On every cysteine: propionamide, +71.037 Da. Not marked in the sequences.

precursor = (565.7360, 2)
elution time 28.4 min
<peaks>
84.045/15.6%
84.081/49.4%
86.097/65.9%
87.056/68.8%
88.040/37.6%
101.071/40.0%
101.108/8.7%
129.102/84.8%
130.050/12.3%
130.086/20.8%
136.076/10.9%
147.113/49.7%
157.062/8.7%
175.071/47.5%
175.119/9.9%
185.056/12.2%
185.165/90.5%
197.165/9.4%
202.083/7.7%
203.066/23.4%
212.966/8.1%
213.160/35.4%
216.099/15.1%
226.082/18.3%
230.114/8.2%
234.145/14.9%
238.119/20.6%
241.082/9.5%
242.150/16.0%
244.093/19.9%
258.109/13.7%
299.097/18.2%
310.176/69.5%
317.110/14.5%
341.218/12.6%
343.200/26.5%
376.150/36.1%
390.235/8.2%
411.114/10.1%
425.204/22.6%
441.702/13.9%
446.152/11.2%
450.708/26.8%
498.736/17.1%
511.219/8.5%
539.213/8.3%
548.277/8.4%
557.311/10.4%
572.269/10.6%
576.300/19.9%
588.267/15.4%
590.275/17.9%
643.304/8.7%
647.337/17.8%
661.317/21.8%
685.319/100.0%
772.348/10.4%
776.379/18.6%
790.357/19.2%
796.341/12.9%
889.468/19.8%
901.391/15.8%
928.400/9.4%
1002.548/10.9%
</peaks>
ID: DSNEPYDYK
Assignment confidence: almost certain, 99%
Modifications: none
Formula: C49H67N11O20
Calculated mass: 1129.4564 Da
Precursor error: +0.9 ppm
Backbone bonds with an ion: 7 of 8
Residues whose order the peaks leave open: D1-S2
Ion assignments: 84.045 = immonium E-H2O; 84.081 = immonium K-NH3; 87.056 = immonium N; 88.040 = a1+; 101.108 = immonium K; 129.102 = y1-H2O+; 130.086 = y1-NH3+; 136.076 = immonium Y; 147.113 = y1+; 175.071 = a2+; 185.056 = b2-H2O+; 203.066 = b2+; 299.097 = b3-H2O+; 310.176 = y2+; 317.110 = b3+; 376.150 = int. PYD; 425.204 = y3+; 446.152 = b4+; 539.213 = int. PYDY; 588.267 = y4+; 685.319 = y5+; 928.400 = y7+

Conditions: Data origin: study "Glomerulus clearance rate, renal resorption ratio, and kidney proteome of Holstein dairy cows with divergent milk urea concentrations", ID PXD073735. This sample is of Bos taurus origin. Recorded for this sample: strain: German Holstein; material: kidney cortex and medulla; medium: total mixed ration, 15% crude protein. Peptides were produced with trypsin as the protease. The instrument used was Q Exactive HF.